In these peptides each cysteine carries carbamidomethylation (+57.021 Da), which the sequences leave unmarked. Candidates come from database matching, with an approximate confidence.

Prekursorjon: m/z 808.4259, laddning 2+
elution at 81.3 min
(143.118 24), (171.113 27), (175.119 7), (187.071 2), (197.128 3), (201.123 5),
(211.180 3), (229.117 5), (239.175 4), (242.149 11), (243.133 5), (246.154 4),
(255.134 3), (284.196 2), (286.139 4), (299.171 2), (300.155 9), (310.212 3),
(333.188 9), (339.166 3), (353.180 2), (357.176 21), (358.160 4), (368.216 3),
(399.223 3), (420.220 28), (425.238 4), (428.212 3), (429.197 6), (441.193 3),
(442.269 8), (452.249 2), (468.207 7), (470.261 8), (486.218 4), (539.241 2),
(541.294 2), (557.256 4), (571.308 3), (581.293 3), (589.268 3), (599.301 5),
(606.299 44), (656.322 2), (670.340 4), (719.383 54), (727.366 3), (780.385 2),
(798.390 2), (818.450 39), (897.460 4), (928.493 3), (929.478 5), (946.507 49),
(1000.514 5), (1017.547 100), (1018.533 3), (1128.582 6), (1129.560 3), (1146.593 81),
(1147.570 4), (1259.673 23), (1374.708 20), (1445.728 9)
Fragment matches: a(2)+ = 143.118, b(2)+ = 171.113, y(1)+ = 175.119, internal AD = 187.071, internal DL-CO = 201.123, internal DL = 229.117, b(3)+ = 242.149, internal LE = 243.133, y(2)+ = 246.154, internal AQV = 299.171, internal LAD = 300.155, y(3)+ = 333.188, b(4)-H2O+ = 339.166, b(4)+ = 357.176, internal DLE = 358.160, y(4)+ = 420.220, internal EAQV = 428.212, internal ADLE = 429.197, a(5)+ = 442.269, b(5)-H2O+ = 452.249, b(5)+ = 470.261, a(6)+ = 571.308, b(6)-H2O+ = 581.293, y(5)-NH3+ = 589.268, b(6)+ = 599.301, y(5)+ = 606.299, b(7)+ = 670.340, y(6)+ = 719.383, b(8)-H2O+ = 780.385, b(8)+ = 798.390, y(7)+ = 818.450, b(9)+ = 897.460, y(8)-H2O+ = 928.493, y(8)-NH3+ = 929.478, y(8)+ = 946.507, y(9)-NH3+ = 1000.514, y(9)+ = 1017.547, y(10)-H2O+ = 1128.582, y(10)-NH3+ = 1129.560, y(10)+ = 1146.593, y(11)+ = 1259.673, y(12)+ = 1374.708, y(13)+ = 1445.728
Peptide candidates:
1) GLADLEAQVLWSSAR (prob. 99%)
Mods: none
Molecular formula: C71H114N20O23
Error: +0.4 ppm
Bond coverage: 13 of 14
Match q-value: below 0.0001
Protein: Amidase domain-containing protein (SMACR_06652, A0A8S8ZT50)
Taxon: Sordaria macrospora

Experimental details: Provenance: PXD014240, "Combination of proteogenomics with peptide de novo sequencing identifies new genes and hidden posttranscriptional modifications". The sample is from Sordaria macrospora. Sample conditions: strain: R19027 (wild type); genotype: wild type; genome: PRJNA391581; material: mycelium; time: 7 days; medium: BMM liquid medium; method: trypsin digestion, pH 8. Protease for the digest: trypsin.